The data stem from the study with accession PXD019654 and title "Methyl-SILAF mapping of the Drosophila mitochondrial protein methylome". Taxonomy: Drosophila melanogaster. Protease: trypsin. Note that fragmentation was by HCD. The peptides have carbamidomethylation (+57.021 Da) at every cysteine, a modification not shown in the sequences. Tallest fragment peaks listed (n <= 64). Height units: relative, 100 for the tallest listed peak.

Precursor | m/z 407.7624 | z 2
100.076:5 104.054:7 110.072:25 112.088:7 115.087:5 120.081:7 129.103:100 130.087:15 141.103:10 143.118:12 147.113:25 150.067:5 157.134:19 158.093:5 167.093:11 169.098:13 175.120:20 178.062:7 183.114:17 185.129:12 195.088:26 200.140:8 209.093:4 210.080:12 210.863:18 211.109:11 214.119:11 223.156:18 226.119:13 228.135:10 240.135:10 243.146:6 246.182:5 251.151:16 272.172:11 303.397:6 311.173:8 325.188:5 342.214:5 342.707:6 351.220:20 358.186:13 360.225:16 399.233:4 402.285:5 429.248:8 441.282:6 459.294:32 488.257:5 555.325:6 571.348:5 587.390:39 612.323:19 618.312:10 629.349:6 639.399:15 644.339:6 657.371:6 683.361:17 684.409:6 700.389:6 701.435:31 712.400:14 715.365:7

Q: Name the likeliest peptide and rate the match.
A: LNKVNVK 0.99

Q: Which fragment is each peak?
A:
- y1-H2O, 129.103
- y5, 587.390
- y4, 459.294
- y6, 701.435
- y1, 147.113
- y6^2, 351.220
- y3, 360.225
- y1-NH3, 130.087
- b2-NH3, 211.109
- b2, 228.135
- a2, 200.140
- y6-NH3^2, 342.707
- y6-NH3, 684.409
- y4-H2O, 441.282
- y2, 246.182
- y3-H2O, 342.214

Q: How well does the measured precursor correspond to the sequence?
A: The error is +3.7 ppm relative to the theoretical m/z of 407.7609.

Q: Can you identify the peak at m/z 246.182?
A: What appears at m/z 246.182 is y2, namely the last 2 residues (VK), charge 1+.

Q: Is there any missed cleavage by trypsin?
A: The missed-cleavage count is 1, with no cut after K3.

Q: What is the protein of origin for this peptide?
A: Medium-chain acyl-CoA ligase ACSF2, mitochondrial (Acsf2, Q9VMR6), residues 142 to 148.